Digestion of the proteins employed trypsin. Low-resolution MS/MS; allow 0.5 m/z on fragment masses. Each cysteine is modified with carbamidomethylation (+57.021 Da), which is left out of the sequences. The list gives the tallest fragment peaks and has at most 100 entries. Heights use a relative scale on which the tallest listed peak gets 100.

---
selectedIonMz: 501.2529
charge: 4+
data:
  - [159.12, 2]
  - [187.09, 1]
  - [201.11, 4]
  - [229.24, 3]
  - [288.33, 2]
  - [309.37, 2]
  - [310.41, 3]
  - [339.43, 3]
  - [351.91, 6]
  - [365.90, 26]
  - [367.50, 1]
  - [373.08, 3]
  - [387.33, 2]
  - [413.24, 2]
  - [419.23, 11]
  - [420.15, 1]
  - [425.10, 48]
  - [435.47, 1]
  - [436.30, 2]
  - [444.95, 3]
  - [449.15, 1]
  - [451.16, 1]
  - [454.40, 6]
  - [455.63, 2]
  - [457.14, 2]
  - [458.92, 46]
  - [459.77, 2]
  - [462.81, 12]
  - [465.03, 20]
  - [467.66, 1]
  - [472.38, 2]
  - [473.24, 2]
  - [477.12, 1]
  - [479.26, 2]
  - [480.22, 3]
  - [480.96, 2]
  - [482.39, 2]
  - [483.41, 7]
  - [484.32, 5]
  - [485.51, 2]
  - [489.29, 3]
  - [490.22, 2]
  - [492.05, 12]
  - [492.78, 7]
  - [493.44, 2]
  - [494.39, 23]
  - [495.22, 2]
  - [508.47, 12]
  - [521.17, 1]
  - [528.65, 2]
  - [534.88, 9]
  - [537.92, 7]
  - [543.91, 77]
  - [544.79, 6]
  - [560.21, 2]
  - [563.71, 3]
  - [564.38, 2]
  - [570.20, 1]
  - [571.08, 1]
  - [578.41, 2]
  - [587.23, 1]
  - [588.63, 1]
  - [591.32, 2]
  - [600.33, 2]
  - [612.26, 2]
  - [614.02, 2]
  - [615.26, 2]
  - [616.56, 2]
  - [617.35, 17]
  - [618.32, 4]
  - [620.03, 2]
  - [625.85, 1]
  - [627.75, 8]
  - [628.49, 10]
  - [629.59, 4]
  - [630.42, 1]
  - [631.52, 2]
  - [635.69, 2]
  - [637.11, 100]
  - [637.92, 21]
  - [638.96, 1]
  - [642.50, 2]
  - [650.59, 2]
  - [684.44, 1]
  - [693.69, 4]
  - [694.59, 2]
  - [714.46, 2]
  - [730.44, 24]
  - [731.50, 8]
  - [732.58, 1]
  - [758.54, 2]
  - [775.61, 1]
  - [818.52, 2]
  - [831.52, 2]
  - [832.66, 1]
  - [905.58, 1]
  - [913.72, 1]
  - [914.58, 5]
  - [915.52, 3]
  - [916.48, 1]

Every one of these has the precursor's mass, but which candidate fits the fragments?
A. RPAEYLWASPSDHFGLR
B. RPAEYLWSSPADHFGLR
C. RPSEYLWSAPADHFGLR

A fits best. b and y ions matched in the spectrum: 25 for A, 19 for B and 9 for C.

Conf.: 0.99
Peak labels: 365.90 is b6++, 425.10 is y11+++, 436.30 is b4-H2O, 454.40 is b4, 458.92 is b7++, 462.81 is y12+++, 465.03 is y8++, 492.05 is y4, 494.39 is b8++, 508.47 is y9++, 534.88 is y10-H2O++, 537.92 is b9++, 543.91 is y10++, 617.35 is b5, 618.32 is b5 iso1, 637.11 is y11++, 693.69 is y12++, 730.44 is b6, 731.50 is b6 iso1